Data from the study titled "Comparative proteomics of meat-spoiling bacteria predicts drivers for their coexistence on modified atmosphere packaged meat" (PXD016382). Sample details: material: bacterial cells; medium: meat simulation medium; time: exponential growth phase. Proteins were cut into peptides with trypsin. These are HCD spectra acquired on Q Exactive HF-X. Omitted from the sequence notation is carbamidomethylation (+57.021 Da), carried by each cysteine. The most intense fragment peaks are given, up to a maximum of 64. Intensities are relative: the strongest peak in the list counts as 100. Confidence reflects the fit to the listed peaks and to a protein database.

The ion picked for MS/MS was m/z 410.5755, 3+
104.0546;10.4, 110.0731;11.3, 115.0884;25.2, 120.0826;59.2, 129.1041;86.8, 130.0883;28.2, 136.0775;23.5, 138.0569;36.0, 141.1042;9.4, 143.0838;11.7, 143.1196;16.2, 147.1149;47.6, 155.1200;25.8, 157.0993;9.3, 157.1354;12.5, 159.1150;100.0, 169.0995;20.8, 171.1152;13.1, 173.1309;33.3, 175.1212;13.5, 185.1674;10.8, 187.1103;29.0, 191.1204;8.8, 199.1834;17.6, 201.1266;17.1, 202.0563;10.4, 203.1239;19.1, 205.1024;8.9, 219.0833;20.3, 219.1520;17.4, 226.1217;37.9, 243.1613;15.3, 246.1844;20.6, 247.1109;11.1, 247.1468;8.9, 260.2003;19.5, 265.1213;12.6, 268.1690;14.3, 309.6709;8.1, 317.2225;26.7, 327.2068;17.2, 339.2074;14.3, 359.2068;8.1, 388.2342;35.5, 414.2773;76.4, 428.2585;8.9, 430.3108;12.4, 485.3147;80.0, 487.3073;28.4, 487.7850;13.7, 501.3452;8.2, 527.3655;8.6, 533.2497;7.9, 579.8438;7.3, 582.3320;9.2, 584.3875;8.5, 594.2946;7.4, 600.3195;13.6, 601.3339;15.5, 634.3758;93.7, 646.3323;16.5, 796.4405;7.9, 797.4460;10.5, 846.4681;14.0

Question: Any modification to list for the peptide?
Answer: Yes - oxidation on M2.

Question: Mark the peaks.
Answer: Imm-M = 104.0546, y1-H2O = 129.1041, y1-NH3 = 130.0883, y1 = 147.1149, b2 = 219.0833, b3-CH4SO = 226.1217, y4++ = 243.1613, y2 = 260.2003, y4 = 485.3147, b5 = 533.2497, y10++ = 579.8438, b6-CH4SO = 582.3320, y5 = 584.3875, b6 = 646.3323

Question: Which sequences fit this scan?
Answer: AM[+15.9949]ADKLVPQIK [very high, 99%]